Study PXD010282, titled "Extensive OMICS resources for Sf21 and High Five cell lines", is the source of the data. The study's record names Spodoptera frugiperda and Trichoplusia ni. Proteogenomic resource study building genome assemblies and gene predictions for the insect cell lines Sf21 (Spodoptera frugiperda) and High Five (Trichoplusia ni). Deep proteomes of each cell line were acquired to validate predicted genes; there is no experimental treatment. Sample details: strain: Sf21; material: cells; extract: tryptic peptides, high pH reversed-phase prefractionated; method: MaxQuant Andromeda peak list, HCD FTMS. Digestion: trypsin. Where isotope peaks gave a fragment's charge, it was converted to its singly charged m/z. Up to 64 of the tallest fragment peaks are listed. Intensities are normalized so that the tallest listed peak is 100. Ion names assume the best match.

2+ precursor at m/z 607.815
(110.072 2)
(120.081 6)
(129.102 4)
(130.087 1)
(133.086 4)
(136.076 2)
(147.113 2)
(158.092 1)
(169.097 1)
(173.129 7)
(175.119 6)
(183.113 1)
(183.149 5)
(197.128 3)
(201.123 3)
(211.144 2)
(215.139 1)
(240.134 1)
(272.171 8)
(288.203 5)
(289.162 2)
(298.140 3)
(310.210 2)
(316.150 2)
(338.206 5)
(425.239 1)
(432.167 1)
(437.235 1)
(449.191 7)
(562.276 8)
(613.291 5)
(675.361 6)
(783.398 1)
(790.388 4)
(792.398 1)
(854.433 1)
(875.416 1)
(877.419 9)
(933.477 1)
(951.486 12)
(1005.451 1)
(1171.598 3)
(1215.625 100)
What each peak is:
y1	175.119
y2	289.162
y3	449.191
y4	562.276
y5	675.361
y6	790.388
y7	877.419
b3	338.206
b4	425.239
y1-NH3	158.092
y3-NH3	432.167
a2	197.128
a3	310.210
internal-ISD-H2O	298.140
internal-ISD	316.150
Leading candidate: [Gln->pyro-Glu]-QIISDLLC[Carbamidomethyl]NR [confident, 99%]
Bond coverage: 7 of 9
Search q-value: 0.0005
Precursor neutral mass: 1213.615 Da
Order not fixed by the main ion series: Q1-I3